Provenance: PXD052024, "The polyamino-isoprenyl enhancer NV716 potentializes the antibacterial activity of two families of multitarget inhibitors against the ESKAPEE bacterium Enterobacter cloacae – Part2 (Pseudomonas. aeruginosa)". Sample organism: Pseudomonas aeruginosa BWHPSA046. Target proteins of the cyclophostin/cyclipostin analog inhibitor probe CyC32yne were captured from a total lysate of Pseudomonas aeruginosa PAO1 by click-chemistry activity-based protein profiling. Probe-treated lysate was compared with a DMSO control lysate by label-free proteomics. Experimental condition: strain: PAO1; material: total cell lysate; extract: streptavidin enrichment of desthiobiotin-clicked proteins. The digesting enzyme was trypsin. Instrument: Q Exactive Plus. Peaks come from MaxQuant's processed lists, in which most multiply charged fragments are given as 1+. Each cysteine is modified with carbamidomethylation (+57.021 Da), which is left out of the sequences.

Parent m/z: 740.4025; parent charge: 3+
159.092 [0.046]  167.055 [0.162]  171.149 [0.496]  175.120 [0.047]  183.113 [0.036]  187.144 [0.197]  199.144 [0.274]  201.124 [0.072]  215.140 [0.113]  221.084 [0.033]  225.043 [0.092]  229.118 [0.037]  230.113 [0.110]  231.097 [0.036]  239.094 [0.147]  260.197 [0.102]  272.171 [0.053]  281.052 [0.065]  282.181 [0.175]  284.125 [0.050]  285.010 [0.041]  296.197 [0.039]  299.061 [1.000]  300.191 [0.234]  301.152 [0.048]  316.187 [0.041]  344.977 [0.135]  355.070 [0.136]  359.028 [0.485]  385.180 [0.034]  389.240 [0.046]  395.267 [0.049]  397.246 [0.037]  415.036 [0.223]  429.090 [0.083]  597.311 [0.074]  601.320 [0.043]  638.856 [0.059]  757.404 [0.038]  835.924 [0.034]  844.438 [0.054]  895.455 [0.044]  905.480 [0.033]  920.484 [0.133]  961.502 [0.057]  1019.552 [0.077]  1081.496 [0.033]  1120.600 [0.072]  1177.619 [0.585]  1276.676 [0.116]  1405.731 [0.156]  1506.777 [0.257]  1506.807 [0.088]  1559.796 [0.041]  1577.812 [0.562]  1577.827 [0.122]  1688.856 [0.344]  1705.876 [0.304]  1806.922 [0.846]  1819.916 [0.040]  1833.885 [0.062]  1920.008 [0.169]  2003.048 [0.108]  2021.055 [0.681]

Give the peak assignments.
y2 +LK 260.20 | y3 +E 389.24 | y5 +PD 601.32 | y7 +YR 920.48 | y8 +V 1019.55 | y9 +T 1120.60 | y10 +G 1177.62 | y12 +EV 1405.73 | y13 +T 1506.78 | y14 +A 1577.81 | y15 +Q 1705.88 | y16 +T 1806.92 | y17 +L 1920.01 | y18 +T 2021.06 | b2 +VV 199.14 | b3 +T 300.19 | y14-H2O 1559.80 | y15-NH3 1688.86 | y15-H2O^2+ 844.44 | y16-NH3^2+ 895.46 | y18-H2O 2003.05 | b3-H2O 282.18 | b4-H2O 395.27 | a2 171.15 | internal VT-H2O 183.11 | internal TL-CO 187.14 | internal VT 201.12 | internal TL 215.14 | internal EV 229.12 | internal TQ 230.11 | internal TE 231.10 | internal TQA 301.15 | internal TLT 316.19

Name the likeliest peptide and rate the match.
{"VVTLTQATEVGTVYRPDELK": "99%"}

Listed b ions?
b2 and b3.

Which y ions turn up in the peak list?
y2, y3, y5, y7, y8, y9, y10, y12, y13, y14, y15, y16, y17 and y18.

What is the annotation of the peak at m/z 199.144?
m/z 199.144 is due to b2, that is, the first 2 residues (VV), charge 1+.

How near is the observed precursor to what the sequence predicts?
From the calculated m/z, 740.4021, an error of +0.5 ppm follows.